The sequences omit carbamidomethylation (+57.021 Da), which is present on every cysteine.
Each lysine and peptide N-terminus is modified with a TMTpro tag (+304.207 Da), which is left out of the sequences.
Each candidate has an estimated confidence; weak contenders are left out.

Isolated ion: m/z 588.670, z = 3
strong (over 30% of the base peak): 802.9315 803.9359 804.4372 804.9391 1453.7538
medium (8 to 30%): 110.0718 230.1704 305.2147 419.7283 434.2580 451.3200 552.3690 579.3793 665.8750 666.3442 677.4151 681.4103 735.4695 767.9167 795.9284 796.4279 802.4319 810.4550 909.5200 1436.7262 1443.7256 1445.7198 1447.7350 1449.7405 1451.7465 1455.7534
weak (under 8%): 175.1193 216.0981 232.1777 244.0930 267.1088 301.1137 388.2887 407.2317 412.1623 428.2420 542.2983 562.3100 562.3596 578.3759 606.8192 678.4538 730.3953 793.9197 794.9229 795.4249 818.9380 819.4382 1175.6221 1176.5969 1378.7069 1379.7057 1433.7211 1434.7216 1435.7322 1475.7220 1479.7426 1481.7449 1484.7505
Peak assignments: y1 +K = 451.3200; y2 +T = 552.3690; y3 +E = 681.4103; y4 +E = 810.4550; y5 +V = 909.5200; y9^2 = 665.8750; b1 +E = 434.2580; b5^2 = 428.2420; b7^2 +VE = 542.2983; b8^2 +E = 606.8192; b5-NH3^2 = 419.7283; Imm-H = 110.0718; whole tag = 305.2147
Potential peptides:
* EAGHRVEETK (0.99)
Molecular formula: C63[13C]14H128N18[15N]4O24; Cleavages seen: 6 of 9; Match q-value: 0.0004

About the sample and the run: This sample is of Arabidopsis thaliana origin. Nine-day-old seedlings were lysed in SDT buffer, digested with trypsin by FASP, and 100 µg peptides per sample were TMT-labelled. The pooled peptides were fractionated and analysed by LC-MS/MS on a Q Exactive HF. Conditions of this sample: material: seedlings; medium: MS solid medium. The protein sample was treated with trypsin for digestion. Recorded with HCD fragmentation (instrument: Q Exactive HF).